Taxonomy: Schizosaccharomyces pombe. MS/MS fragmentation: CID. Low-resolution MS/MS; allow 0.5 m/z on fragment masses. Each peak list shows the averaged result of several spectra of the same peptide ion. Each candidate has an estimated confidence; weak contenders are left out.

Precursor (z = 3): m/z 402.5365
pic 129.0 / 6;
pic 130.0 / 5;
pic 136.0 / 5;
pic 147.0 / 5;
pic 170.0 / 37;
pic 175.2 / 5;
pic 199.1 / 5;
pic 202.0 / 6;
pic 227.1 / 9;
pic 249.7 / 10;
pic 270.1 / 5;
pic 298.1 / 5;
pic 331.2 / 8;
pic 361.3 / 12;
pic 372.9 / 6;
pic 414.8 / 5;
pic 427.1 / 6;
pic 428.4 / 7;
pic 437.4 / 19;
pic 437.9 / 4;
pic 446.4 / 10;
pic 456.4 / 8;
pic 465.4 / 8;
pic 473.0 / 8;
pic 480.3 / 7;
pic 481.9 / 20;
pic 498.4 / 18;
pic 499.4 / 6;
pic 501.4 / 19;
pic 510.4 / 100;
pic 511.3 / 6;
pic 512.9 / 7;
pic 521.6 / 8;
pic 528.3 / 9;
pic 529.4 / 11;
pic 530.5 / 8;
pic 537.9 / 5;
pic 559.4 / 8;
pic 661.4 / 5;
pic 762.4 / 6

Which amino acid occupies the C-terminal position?
K = lysine.

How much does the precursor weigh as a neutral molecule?
1204.588 Da, obtained as 3 × (m/z − 1.00728).

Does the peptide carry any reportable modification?
None.

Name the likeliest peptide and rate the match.
WGAETYHTLK 0.99

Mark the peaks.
{"136.0": "immonium Y", "147.0": "y1", "249.7": "y4²⁺", "331.2": "y5²⁺", "361.3": "y3", "437.4": "y7-H2O²⁺", "446.4": "y7²⁺", "480.3": "y4-H2O", "481.9": "y8²⁺", "498.4": "y4", "499.4": "y4 13C", "501.4": "y9-H2O²⁺", "510.4": "y9²⁺", "661.4": "y5", "762.4": "y6"}

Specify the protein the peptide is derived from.
Enolase 1-1 (eno101, P40370), residues 185 to 194.